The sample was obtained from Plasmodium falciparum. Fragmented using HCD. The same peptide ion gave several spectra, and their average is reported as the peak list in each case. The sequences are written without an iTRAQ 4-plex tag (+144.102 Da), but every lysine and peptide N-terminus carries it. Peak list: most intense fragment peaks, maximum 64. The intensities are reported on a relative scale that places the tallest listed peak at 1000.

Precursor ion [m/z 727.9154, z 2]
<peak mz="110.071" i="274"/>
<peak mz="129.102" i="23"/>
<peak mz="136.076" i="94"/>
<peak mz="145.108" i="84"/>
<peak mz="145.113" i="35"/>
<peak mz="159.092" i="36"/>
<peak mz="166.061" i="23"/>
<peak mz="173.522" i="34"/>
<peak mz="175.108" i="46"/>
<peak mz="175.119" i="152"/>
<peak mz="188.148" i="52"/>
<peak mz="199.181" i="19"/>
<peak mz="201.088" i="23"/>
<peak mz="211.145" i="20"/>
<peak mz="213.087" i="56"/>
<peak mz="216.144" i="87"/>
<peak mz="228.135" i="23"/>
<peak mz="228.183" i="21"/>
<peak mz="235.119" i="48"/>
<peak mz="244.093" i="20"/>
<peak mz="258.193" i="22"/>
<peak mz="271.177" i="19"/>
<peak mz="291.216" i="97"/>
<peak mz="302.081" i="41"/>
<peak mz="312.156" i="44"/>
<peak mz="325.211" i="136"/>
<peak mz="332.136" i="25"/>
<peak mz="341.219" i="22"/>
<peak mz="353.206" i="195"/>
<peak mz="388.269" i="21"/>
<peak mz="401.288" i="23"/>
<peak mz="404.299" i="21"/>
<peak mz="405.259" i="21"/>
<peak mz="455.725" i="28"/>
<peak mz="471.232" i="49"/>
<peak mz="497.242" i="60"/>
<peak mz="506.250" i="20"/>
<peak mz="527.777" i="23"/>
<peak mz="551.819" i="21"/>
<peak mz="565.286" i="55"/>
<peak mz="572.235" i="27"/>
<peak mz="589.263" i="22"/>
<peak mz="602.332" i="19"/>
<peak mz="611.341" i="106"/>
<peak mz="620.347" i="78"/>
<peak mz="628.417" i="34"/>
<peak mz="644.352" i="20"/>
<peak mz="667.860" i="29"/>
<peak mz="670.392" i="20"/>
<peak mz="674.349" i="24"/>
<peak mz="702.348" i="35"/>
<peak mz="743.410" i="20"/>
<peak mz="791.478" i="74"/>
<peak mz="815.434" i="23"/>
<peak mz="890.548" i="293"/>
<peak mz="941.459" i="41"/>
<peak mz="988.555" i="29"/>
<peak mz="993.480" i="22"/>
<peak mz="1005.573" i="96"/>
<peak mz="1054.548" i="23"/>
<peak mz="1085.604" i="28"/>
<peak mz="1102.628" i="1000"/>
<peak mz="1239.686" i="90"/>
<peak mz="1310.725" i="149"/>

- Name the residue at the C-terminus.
  Arginine, R.

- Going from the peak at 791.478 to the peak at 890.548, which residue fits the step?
  The distance between the peaks is 99.070, which fits the residue mass of valine (V), 99.068.

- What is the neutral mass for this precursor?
  Mass (neutral) 1453.816 Da, computed as (m/z − 1.00728) × 2.

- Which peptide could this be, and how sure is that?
  AHPDVYNLLLR
Est. probability: 99%

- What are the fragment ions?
  175.119 y1+ +R
401.288 y3+ +LL
628.417 y5+ +NL
791.478 y6+ +Y
890.548 y7+ +V
1005.573 y8+ +D
1102.628 y9+ +P
551.819 y9++
1239.686 y10+ +H
620.347 y10++
216.144 b1+ +A
353.206 b2+ +H
565.286 b4+ +PD
941.459 b7+ +VYN
471.232 b7++
1054.548 b8+ +L
527.777 b8++
271.177 y2-NH3+
988.555 y8-NH3+
1085.604 y9-NH3+
611.341 y10-H2O++
325.211 a2+
213.087 int(PD)
228.135 int(NL)
235.119 int(HP)
312.156 int(PDV)
341.219 int(NLL)
589.263 int(PDVYN)
702.348 int(PDVYNL)
110.071 Imm-H
136.076 Imm-Y
145.108 intact tag

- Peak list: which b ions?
  b1, b2, b4, b7 and b8.

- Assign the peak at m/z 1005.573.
  The peak at m/z 1005.573 belongs to y8+, i.e. the last 8 residues (DVYNLLLR), charge 1+.

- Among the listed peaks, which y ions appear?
  y1, y3, y5, y6, y7, y8, y9 and y10.